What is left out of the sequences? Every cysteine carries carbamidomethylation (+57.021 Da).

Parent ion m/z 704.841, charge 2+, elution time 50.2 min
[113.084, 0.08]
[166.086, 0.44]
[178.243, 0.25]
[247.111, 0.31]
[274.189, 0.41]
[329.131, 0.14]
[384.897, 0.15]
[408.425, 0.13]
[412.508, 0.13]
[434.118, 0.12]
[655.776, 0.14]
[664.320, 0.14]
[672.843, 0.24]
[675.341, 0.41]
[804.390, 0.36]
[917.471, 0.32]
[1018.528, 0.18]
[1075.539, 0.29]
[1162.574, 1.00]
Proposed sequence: VM(ox)SGTLEANTDVR
How sure: secure, 99%
Lower-ranked matches: nothing close
Theoretical neutral mass: 1407.6664 Da | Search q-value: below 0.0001 | Order not shown by the fragments: V1-M2, A8-D11, V12-R13
Peaks accounted for:
[113.084, 0.08] [?]
[166.086, 0.44] [?]
[178.243, 0.25] [?]
[247.111, 0.31] [b_2]
[274.189, 0.41] [y_2]
[329.131, 0.14] [?]
[384.897, 0.15] [?]
[408.425, 0.13] [?]
[412.508, 0.13] [?]
[434.118, 0.12] [?]
[655.776, 0.14] [?]
[664.320, 0.14] [?]
[672.843, 0.24] [p-64(2+)]
[675.341, 0.41] [y_6]
[804.390, 0.36] [y_7]
[917.471, 0.32] [y_8]
[1018.528, 0.18] [y_9]
[1075.539, 0.29] [y_10]
[1162.574, 1.00] [y_11]

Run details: Material from Caenorhabditis elegans was analysed. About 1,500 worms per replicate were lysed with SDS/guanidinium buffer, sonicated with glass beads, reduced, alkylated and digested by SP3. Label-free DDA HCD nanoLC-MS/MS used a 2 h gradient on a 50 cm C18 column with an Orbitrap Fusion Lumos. Recorded for this sample: material: whole body; genotype: wild type; treatment: Escherichia coli OP50 (control); time: 12 h post L4 (young adult); medium: peptone-free medium plates. Proteins were cut into peptides with trypsin. How were the spectra acquired? On Orbitrap Fusion Lumos, using HCD.